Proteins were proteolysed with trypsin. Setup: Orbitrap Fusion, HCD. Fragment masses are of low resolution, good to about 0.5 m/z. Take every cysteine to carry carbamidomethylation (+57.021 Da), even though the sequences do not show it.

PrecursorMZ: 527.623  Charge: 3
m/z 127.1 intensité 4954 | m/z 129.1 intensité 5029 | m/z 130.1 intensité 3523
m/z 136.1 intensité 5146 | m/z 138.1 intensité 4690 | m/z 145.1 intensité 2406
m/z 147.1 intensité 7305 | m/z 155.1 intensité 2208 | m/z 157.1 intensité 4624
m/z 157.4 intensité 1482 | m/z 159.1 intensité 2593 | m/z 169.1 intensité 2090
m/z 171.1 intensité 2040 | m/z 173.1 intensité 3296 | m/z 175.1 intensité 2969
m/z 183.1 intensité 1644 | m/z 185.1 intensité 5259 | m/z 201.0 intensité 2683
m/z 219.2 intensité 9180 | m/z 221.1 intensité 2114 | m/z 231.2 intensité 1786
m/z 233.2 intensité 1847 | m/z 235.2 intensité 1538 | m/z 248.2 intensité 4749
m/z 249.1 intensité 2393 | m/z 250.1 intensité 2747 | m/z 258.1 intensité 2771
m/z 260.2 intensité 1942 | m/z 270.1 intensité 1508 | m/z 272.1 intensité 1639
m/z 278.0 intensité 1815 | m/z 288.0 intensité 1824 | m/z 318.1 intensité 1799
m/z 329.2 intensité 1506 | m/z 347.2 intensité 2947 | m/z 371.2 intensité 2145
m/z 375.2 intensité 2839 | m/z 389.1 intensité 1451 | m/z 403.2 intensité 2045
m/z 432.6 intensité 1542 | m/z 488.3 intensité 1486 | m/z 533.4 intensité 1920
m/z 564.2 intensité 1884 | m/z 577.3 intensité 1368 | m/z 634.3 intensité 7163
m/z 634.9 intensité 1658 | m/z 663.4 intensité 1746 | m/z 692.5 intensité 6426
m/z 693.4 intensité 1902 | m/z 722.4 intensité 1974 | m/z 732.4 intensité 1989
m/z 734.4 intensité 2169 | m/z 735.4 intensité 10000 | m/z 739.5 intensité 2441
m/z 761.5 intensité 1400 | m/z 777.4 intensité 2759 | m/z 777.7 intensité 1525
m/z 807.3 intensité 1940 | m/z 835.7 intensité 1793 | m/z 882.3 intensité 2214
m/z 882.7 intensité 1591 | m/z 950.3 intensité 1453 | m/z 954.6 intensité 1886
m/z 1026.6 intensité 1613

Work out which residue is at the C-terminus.
Lysine (K)

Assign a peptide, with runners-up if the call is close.
LAQELHQLATSIEK
Probability: 99%
Other contenders: none in contention

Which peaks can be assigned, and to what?
129.1,y1-H2O
147.1,y1
157.1,a2
185.1,b2
258.1,y2-H2O
371.2,y3-H2O
389.1,y3
577.3,y5
634.9,y11 2+
692.5,b6
693.4,b6 isotope
734.4,y13 2+
761.5,y7
1026.6,y9

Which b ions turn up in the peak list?
b2 and b6.